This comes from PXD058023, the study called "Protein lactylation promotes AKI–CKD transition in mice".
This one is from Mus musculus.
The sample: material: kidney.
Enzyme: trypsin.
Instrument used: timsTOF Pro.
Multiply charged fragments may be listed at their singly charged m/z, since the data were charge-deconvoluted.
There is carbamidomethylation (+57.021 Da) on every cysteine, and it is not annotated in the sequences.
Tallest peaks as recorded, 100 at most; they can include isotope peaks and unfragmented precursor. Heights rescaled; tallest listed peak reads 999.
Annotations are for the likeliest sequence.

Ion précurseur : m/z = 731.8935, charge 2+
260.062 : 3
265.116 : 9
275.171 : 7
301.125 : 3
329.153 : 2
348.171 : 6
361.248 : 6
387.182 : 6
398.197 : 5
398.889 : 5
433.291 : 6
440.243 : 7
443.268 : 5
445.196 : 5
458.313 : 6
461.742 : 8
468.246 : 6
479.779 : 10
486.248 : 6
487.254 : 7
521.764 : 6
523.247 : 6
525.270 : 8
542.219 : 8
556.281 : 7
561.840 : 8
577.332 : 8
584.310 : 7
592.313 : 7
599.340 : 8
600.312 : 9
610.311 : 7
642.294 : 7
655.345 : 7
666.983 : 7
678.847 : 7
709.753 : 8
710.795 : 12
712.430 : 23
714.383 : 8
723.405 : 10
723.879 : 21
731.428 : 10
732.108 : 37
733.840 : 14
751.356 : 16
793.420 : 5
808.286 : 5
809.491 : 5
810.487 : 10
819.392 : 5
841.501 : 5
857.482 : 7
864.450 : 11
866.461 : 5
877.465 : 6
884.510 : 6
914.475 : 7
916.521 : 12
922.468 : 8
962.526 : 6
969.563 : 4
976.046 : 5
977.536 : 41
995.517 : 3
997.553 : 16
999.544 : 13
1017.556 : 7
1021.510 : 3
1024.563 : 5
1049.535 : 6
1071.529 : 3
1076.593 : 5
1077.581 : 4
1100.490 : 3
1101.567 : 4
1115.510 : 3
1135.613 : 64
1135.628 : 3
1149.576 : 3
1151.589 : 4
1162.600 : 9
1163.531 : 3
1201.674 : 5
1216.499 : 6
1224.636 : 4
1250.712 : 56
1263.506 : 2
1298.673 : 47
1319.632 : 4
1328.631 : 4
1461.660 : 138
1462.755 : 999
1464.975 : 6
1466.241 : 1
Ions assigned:
525.270,y5
751.356,y7
864.450,y8
977.536,y9
1076.593,y10
387.182,b3
486.248,b4
599.340,b5
712.430,b6
809.491,b7
1101.567,b9
468.246,b4-H2O
1298.673,b12-H2O
Proposed peptides:
- GDK[+86.0368]VLLPEYGGTK	0.40
- none of these	0.60
Observed mass: 1461.772 Da